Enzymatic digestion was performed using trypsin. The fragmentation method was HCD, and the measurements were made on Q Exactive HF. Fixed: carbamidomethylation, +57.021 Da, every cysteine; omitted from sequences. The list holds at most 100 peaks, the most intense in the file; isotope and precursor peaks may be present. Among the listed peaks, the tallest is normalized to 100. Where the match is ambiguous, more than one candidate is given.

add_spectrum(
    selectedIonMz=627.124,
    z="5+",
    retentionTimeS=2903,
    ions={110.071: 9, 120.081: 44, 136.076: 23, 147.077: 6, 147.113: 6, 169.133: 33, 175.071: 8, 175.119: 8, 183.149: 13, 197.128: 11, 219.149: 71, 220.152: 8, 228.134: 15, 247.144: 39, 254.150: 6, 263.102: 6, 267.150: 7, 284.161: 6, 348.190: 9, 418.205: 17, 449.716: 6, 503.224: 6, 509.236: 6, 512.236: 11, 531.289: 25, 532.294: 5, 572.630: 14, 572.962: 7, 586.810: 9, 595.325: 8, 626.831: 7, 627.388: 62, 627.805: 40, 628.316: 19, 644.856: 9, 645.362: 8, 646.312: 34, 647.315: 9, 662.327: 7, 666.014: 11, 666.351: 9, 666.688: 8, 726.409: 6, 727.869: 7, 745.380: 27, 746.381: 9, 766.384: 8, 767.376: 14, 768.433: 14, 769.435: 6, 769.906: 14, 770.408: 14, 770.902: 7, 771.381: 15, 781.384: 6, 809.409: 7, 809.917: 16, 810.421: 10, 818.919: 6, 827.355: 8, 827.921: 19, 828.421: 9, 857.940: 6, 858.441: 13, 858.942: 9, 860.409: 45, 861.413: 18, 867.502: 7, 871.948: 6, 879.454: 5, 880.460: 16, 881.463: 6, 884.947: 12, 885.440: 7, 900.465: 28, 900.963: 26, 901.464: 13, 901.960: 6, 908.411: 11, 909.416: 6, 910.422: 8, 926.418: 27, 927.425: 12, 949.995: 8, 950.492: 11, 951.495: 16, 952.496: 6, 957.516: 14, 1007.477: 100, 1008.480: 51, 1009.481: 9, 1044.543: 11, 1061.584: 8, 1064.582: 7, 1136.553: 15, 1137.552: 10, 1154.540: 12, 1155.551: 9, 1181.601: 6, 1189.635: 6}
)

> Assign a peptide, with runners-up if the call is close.
1. SSGELDHTVPLPVGGFSYVQGHVGLHLSNK | 99%

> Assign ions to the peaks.
147.113 is y1 | 348.190 is y3 | 768.433 is y7 | 867.502 is y8 | 1061.584 is y10 | 531.289 is y10^2+ | 1189.635 is y11 | 595.325 is y11^2+ | 644.856 is y12^2+ | 769.906 is y14^2+ | 871.948 is y16^2+ | 900.465 is y17^2+ | 949.995 is y18^2+ | 666.014 is y19^3+ | 175.071 is b2 | 827.355 is b8 | 926.418 is b9 | 512.236 is b10^2+ | 1136.553 is b11 | 1044.543 is y10-17 | 586.810 is y11-17^2+ | 908.411 is b9-18 | 147.077 is a2 | 254.150 is internal-PVG | 110.071 is immonium H | 120.081 is immonium F | 136.076 is immonium Y | 645.362 is y12^2+ 13C | 666.351 is y19^3+ 13C | 666.688 is y19^3+ 13C2 | 769.435 is y7 13C | 770.408 is y14^2+ 13C | 900.963 is y17^2+ 13C | 901.464 is y17^2+ 13C2 | 901.960 is y17^2+ 13C3 | 909.416 is b9-18 13C | 927.425 is b9 13C | 950.492 is y18^2+ 13C | 1137.552 is b11 13C

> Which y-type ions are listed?
y1, y3, y7, y8, y10, y11, y12, y14, y16, y17, y18 and y19.

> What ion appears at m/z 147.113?
m/z 147.113 is y1: the last residue (K), charge 1+.